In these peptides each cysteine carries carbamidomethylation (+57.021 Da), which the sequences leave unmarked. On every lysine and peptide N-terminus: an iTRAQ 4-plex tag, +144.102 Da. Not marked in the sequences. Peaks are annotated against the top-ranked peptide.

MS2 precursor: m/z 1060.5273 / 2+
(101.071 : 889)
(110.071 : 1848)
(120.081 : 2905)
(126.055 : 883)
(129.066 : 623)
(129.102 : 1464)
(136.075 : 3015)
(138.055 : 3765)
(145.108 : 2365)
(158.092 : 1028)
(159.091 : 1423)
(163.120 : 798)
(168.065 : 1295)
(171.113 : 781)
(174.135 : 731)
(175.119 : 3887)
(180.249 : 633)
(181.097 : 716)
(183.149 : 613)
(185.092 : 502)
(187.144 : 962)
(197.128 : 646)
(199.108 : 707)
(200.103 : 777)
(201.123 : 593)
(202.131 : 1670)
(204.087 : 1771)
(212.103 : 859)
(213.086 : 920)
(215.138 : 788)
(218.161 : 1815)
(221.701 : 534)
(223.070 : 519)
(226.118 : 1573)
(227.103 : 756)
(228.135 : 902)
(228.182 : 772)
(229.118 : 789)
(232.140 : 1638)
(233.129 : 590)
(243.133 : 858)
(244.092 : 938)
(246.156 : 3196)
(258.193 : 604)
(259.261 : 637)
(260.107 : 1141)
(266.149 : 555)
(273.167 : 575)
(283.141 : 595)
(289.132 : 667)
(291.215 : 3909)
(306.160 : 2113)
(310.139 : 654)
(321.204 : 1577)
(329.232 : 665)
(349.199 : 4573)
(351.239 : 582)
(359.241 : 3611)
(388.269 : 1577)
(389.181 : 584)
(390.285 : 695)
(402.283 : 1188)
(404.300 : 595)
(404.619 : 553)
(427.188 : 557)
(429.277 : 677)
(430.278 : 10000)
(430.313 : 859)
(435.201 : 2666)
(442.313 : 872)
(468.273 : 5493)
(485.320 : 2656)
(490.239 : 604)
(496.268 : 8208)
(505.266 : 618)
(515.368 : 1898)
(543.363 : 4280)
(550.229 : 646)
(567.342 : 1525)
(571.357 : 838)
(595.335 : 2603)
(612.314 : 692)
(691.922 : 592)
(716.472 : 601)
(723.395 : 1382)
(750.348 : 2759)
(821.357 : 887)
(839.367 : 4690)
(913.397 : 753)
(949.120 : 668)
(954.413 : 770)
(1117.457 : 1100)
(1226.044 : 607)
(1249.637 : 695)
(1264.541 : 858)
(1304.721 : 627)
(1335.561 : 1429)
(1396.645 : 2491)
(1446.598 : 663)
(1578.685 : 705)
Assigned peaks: {"y1+": 175.119, "y7+": 839.367, "y9+": 1117.457, "y11+": 1335.561, "b1+": 246.156, "b2+": 359.241, "b3+": 430.278, "b4+": 543.363, "y1-NH3+": 158.092, "y7-H2O+": 821.357, "y9-H2O++": 550.229, "y12-H2O+": 1446.598, "a1+": 218.161, "a3+": 402.283, "a4+": 515.368, "immonium Q": 101.071, "immonium F": 120.081, "immonium Y": 136.075, "cleaved tag": 145.108}
Top candidate: TLALLEAFYDQCSSTTR
Est. probability: 0.99
Other contenders: n/a
Chemical formula: C89[13C]3H146N23[15N]O31S
Calculated monoisotopic mass: 2119.0378 Da
Share of listed intensity explained: 33%
Taxon: Mus musculus
Observed mass: 2119.040 Da
Order not fixed by the main ion series: L5-E6, A7-F8, Y9-D10, Q11-T16

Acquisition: Source organism: Mus musculus. The sample: material: sperm; itraq mix: Cmtm4 knockout and wild type. Enzymatic digestion was performed using trypsin. Mass spectrometer: Q Exactive.